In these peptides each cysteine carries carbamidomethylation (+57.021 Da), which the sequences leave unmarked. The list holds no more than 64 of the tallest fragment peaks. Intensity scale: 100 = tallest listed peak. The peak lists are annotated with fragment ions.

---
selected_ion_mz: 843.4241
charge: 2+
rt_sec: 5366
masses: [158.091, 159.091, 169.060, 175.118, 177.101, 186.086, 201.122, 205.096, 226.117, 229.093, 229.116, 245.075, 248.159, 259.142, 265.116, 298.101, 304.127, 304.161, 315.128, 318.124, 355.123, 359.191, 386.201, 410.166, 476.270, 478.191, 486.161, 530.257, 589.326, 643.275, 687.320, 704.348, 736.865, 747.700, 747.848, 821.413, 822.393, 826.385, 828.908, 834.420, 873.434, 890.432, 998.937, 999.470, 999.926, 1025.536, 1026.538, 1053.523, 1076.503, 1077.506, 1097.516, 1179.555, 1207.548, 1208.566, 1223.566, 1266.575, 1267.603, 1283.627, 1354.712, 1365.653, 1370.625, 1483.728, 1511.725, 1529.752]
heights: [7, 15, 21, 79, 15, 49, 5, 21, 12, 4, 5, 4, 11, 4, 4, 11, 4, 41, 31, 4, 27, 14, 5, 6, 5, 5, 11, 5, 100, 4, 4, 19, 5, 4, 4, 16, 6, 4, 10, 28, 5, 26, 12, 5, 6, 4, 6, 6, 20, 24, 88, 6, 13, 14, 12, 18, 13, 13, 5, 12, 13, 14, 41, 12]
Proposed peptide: none found

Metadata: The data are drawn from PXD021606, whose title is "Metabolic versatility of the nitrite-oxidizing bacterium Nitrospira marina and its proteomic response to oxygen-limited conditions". Sample origin: Nitrospira marina Nb-295. Conditions of this sample: strain: Nb-295; material: cells. Protease for the digest: trypsin. Mass spectrometer used: Q Exactive.